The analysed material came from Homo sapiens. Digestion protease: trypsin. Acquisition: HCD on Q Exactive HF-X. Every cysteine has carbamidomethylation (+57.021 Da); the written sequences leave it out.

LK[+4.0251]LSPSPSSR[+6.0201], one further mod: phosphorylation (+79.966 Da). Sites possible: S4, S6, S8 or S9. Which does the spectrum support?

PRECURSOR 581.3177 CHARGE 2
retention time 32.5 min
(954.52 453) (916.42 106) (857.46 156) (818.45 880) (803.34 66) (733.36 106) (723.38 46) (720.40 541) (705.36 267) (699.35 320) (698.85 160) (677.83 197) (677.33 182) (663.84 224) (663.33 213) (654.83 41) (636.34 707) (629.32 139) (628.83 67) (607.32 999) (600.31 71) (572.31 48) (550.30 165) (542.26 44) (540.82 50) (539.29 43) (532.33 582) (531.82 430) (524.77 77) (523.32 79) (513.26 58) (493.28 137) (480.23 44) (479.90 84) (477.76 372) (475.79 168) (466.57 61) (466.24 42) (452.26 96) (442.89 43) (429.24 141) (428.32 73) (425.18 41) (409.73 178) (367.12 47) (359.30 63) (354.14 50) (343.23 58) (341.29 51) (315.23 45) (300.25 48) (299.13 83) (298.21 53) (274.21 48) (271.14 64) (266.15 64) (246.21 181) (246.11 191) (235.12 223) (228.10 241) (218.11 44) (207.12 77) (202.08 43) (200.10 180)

It is S4, and not S6, that fits y5 at 539.29 and y6 at 636.34. Supporting ion data: y4 at 452.26, y5 at 539.29 and y6 at 636.34. Fit: S4, not S8. The signal assigned to y4 at 452.26, y5 at 539.29 and y6 at 636.34 is compatible with S4 and not with S9. The modification is located at S4, i.e. LK[+4.0251]LS[+79.9663]PSPSSR[+6.0201].

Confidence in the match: 0.99
Peak identities: b2 at 246.21, b3-H2O at 341.29, b3 at 359.30, y8-H3PO4^2 at 409.73, b4-H3PO4 at 428.32, y4 at 452.26, y9-H3PO4^2 at 475.79, y9^2 at 524.77, precursor-H3PO4^2 at 532.33, y5 at 539.29, precursor-H2O^2 at 572.31, y6 at 636.34, y7-H3PO4 at 705.36, y7 at 803.34, y8-H3PO4 at 818.45, y8 at 916.42